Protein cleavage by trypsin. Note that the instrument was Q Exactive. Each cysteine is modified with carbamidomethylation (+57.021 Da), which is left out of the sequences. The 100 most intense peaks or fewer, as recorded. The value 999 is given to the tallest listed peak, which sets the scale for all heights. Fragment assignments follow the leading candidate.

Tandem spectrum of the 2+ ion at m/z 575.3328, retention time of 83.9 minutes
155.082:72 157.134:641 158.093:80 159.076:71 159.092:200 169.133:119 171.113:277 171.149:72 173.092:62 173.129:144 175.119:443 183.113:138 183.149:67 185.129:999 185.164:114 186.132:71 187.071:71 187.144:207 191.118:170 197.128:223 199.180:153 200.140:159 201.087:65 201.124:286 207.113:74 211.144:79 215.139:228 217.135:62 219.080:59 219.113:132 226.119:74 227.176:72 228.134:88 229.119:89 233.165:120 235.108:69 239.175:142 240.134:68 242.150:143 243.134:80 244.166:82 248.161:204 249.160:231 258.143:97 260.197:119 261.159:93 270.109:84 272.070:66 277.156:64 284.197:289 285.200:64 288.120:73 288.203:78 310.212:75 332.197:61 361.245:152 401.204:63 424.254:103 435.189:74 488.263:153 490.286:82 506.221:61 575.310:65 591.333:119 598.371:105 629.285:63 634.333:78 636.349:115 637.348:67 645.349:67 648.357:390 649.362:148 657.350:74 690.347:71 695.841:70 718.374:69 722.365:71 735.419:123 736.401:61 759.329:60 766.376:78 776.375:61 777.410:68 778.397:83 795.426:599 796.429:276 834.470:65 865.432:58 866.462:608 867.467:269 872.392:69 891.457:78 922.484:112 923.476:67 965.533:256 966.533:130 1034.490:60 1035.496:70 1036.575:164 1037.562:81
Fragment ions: [(157.134, "a2"), (185.129, "b2"), (186.132, "b2 isotope"), (242.150, "AVA internal"), (248.161, "y2"), (270.109, "GTE-H2O internal"), (284.197, "b3"), (285.200, "b3 isotope"), (288.120, "GTE internal"), (361.245, "y3"), (401.204, "GTEI internal"), (435.189, "FGTE internal"), (490.286, "y4"), (591.333, "y5"), (648.357, "y6"), (649.362, "y6 isotope"), (777.410, "y7-H2O"), (778.397, "y7-NH3"), (795.426, "y7"), (796.429, "y7 isotope"), (866.462, "y8"), (867.467, "y8 isotope"), (965.533, "y9"), (966.533, "y9 isotope"), (1036.575, "y10")]
Proposed sequence: LAVAFGTEITK
P(correct): 99%
Also possible: none close
Calculated monoisotopic mass: 1148.6441 Da
Bonds covered: 9 of 10
Neutral mass: 1148.651 Da
Residues the ladder does not order: T10-K11